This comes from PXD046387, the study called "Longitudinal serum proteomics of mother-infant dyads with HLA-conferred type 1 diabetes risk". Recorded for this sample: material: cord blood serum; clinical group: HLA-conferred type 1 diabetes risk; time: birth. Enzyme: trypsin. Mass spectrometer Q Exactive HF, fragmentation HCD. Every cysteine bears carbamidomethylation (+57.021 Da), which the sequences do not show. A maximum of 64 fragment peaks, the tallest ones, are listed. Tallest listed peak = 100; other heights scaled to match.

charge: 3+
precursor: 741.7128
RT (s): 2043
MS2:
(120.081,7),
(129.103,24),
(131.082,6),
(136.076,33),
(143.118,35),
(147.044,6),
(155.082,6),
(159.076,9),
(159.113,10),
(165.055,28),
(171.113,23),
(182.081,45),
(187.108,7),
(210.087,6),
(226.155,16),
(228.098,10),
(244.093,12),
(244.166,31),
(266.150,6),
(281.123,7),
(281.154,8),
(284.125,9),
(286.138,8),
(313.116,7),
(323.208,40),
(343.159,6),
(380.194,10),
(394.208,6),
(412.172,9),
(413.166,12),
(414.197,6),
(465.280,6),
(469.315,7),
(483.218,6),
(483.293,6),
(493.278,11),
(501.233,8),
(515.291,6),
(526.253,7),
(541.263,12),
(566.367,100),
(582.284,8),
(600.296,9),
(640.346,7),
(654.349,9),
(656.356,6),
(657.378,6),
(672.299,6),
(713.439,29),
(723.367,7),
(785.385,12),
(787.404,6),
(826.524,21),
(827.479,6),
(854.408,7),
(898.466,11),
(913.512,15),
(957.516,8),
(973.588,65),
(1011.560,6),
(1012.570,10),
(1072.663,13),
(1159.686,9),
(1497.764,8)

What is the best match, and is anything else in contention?
AVDQSVLLMKPDAELSASSVY
Certainty: high

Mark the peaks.
182.081 [y1], 281.154 [y2], 526.253 [y5], 171.113 [b2], 286.138 [b3], 414.197 [b4], 501.233 [b5], 600.296 [b6], 957.516 [b9], 1497.764 [b14], 483.218 [b5-H2O], 582.284 [b6-H2O], 640.346 [b12-H2O++], 143.118 [a2], 284.125 [internal-PDA], 343.159 [internal-VDQ], 413.166 [internal-PDAE], 136.076 [imm. Y]